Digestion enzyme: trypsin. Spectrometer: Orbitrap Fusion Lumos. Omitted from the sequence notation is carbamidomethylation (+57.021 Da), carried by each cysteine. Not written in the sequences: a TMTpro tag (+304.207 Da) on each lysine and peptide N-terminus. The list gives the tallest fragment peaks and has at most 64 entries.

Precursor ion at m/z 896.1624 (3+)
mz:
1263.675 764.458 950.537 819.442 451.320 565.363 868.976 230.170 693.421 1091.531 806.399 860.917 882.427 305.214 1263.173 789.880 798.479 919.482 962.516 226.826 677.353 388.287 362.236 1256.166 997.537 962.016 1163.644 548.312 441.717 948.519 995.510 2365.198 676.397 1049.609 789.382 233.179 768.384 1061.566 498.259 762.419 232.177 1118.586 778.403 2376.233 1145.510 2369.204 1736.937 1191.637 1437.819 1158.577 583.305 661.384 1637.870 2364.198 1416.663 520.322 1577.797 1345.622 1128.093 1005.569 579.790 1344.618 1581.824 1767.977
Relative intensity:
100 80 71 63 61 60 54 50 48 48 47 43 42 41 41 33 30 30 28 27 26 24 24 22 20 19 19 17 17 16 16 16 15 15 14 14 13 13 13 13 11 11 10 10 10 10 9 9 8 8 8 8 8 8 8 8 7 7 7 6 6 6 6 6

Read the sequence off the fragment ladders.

The precursor ion (m/z 896.1624, charge 3+) has a neutral mass of 2685.465 Da.

y ions in order from the C-terminus, measured from water plus a proton (19.018):
y1 451.320: +432.302 = K(+304.21)
y2 565.363: +114.043 = N
y3 693.421: +128.058 = Q
y4 764.458: +71.037 = A
y5 950.537: +186.079 = W
y6 1049.609: +99.072 = V
y7 1163.644: +114.035 = N
Interval from the last y ion to the full peptide (MH+): 1522.83 = a gap (residues unknown)

From a start of one proton (1.007), the b ions read from the N-terminal end:
b1 362.236: +361.229 = G with the terminal +304.21
b2 548.312: +186.076 = W
b3 677.353: +129.041 = E
b4 806.399: +129.046 = E
b5 919.482: +113.083 = L/I
b7 1091.531: +172.049 = a gap, perhaps D + G
b9 1637.870: +546.339 = a gap, perhaps K(+304.21) + N
b10 1736.937: +99.067 = V

The complement of y 1163.644 lies 432.30 from b 1091.531: K(+304.21)

Result: GWEEL[gap 172.049]KNVWAQNK, incomplete where a mass is shown. Leu and Ile weigh the same, so both are written L.

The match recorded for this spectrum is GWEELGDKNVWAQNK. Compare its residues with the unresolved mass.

172.049: GD, 172.048 by calculation
Peptide mass: 2685.470 Da (calculated).

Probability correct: 99%
Ions assigned:
| m/z | ion |
|---|---|
| 305.214 | whole tag |
| 362.236 | b1 |
| 451.320 | y1 |
| 520.322 | a2 |
| 548.312 | b2 |
| 565.363 | y2 |
| 676.397 | y3-NH3 |
| 677.353 | b3 |
| 693.421 | y3 |
| 762.419 | b8^2 |
| 764.458 | y4 |
| 778.403 | a4 |
| 798.479 | y8^2 |
| 806.399 | b4 |
| 819.442 | b9^2 |
| 868.976 | b10^2 |
| 919.482 | b5 |
| 950.537 | y5 |
| 962.016 | b11^2 |
| 962.516 | b11^2+i |
| 997.537 | b12^2 |
| 1005.569 | y12^2 |
| 1049.609 | y6 |
| 1061.566 | b13^2 |
| 1091.531 | b7 |
| 1118.586 | b14^2 |
| 1163.644 | y7 |
| 1637.870 | b9 |
| 1736.937 | b10 |